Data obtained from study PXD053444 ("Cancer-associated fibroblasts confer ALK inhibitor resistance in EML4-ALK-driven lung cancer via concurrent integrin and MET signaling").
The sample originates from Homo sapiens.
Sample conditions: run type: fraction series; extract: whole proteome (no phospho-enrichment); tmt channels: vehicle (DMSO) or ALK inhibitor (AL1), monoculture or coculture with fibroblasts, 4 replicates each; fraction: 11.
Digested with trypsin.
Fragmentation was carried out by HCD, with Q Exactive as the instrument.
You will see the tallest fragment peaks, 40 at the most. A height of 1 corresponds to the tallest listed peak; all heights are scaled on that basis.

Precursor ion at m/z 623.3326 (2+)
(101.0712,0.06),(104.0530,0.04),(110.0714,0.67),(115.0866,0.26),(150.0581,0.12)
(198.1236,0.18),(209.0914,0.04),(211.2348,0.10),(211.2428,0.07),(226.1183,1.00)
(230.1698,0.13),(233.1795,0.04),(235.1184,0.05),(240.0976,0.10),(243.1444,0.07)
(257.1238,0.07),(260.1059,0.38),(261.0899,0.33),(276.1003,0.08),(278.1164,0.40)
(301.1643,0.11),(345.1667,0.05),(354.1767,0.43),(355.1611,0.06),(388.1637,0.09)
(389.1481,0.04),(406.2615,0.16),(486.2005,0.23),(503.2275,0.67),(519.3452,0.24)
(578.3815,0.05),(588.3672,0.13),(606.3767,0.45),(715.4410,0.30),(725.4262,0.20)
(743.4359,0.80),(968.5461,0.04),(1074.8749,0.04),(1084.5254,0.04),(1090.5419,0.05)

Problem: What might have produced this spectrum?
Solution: [+304.2071]-TLSHPQQM
Assignment confidence: 0.99
Runners-up: -

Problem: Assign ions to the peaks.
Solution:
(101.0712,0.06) imm. Q,(104.0530,0.04) imm. M,(110.0714,0.67) imm. H,(115.0866,0.26) ?,(150.0581,0.12) y1
(198.1236,0.18) internal-PQ-CO,(209.0914,0.04) ?,(211.2348,0.10) ?,(211.2428,0.07) ?,(226.1183,1.00) internal-PQ
(230.1698,0.13) ?,(233.1795,0.04) ?,(235.1184,0.05) internal-HP,(240.0976,0.10) ?,(243.1444,0.07) ?
(257.1238,0.07) internal-QQ,(260.1059,0.38) y2-H2O,(261.0899,0.33) y2-NH3,(276.1003,0.08) ?,(278.1164,0.40) y2
(301.1643,0.11) ?,(345.1667,0.05) ?,(354.1767,0.43) internal-PQQ,(355.1611,0.06) y6-H2O++,(388.1637,0.09) y3-H2O
(389.1481,0.04) y3-NH3,(406.2615,0.16) b1,(486.2005,0.23) y4-NH3,(503.2275,0.67) y4,(519.3452,0.24) b2
(578.3815,0.05) a3,(588.3672,0.13) b3-H2O,(606.3767,0.45) b3,(715.4410,0.30) a4,(725.4262,0.20) b4-H2O
(743.4359,0.80) b4,(968.5461,0.04) b6,(1074.8749,0.04) ?,(1084.5254,0.04) ?,(1090.5419,0.05) ?

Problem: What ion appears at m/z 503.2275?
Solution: Peak at m/z 503.2275, assigned y4: the last 4 residues (PQQM), charge 1+.

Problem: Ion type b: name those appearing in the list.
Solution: b1, b2, b3, b4 and b6.